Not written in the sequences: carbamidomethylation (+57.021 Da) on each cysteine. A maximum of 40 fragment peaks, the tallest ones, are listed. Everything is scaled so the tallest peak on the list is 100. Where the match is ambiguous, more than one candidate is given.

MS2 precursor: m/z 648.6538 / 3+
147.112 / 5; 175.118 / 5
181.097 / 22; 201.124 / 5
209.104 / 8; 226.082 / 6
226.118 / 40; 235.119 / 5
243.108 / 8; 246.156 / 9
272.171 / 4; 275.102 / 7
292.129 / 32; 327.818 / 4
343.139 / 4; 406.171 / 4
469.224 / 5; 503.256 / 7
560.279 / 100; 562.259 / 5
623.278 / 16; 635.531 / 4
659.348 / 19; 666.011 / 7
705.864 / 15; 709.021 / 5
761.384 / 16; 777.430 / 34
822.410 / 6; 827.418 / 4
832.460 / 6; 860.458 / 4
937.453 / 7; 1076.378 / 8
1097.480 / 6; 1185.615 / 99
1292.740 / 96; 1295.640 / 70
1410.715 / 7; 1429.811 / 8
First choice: YQNQPQPLDVAKDDANK
Match confidence: very likely, 90%
Modified residues: none
Chemical formula: C83H130N24O30
Monoisotopic mass: 1942.9385 Da
Mass error: +0.6 ppm
Explained intensity: 36%
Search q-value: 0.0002
Source protein: Nuclear anchorage protein 1 (anc-1, Q9N4M4)
Residues whose order the peaks leave open: Y1-Q2, P5-Q6, P7-D9, A11-N16
Peak assignments: 1185.615: y11+ | 1295.640: y12-H2O+ | 292.129: b2+ | 761.384: y7+ | 705.864: y13++ | 1410.715: y13+ | 275.102: b2-NH3+ | 147.112: y1+ | 406.171: b3+ | 860.458: y8+

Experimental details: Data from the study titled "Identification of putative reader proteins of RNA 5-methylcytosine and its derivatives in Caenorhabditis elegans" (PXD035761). Taxon: Caenorhabditis elegans. RNA pulldown study to find proteins that read 5-methylcytosine (m5C) and its oxidised derivatives (hm5C, hm5Cm, f5C) in C. elegans. Biotinylated RNA baits carrying modified cytosines in single-strand, double-strand and loop contexts were incubated with whole-worm lysates from gravid adults, with beads-only and unmodified-C baits as controls, in biological triplicate. Conditions of this sample: material: whole worm lysate, RNA bait pulldown; time: gravid adult; medium: NGM plates with E. coli HB101. Proteins were proteolysed with trypsin. Data were collected on Q Exactive. The software merged each recognised isotope cluster into one peak at charge 1.